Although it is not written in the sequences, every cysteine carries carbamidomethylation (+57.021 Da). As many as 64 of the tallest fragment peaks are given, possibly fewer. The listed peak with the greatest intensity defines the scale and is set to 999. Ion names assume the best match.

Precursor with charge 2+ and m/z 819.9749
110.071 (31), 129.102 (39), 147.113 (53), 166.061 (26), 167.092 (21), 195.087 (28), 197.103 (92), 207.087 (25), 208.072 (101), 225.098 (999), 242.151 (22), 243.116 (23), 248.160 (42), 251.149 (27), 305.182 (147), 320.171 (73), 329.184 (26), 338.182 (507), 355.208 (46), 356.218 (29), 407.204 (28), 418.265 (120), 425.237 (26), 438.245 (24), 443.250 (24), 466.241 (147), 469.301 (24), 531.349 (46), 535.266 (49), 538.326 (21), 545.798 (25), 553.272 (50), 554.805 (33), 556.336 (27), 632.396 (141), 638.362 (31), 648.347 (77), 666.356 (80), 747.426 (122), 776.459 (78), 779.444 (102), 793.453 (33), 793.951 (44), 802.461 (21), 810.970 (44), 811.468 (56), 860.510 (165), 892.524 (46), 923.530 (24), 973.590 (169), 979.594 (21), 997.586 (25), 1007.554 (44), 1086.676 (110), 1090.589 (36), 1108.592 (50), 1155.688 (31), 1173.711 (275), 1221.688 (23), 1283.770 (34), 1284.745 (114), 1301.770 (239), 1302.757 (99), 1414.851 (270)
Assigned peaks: y1 +K at 147.113; y2 +T at 248.160; y3 +G at 305.182; y4 +L at 418.265; y5 +L at 531.349; y6 +T at 632.396; y7 +D at 747.426; y8 +L at 860.510; y9 +L at 973.590; y10 +L at 1086.676; y11 +S at 1173.711; y12 +Q at 1301.770; y13 +L at 1414.851; y14²⁺ +H at 776.459; b2 +SH at 225.098; b3 +L at 338.182; b4 +Q at 466.241; b5 +S at 553.272; b6 +L at 666.356; b7 +L at 779.444; b8 +L at 892.524; b9 +D at 1007.554; b10 +T at 1108.592; b10²⁺ at 554.805; b11 +L at 1221.688; y1-H2O at 129.102; y11-H2O at 1155.688; y12-NH3 at 1284.745; b2-H2O at 207.087; b3-H2O at 320.171; b5-H2O at 535.266; b6-H2O at 648.347; b10-H2O at 1090.589; b10-H2O²⁺ at 545.798; a2 at 197.103; a4 at 438.245; a6 at 638.362; precursor-H2O²⁺ at 810.970; precursor-NH3²⁺ at 811.468; int LQ at 242.151; int HL at 251.149; int LQS at 329.184; int LLDT at 443.250; immonium H at 110.071
Candidate: SHLQSLLLDTLLGTK
Confidence: secure, 99%
PTMs: none; Formula: C73H127N19O23; Error: +0.0 ppm; Intensity explained: 88%; Bonds covered: 14 of 14; Residues whose order the peaks leave open: none

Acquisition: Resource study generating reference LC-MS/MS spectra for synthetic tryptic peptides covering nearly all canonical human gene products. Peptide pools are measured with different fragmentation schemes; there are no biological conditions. Recorded for this sample: run type: standard. Fragmentation used: HCD. No biological sample was used; the peptides were synthesised.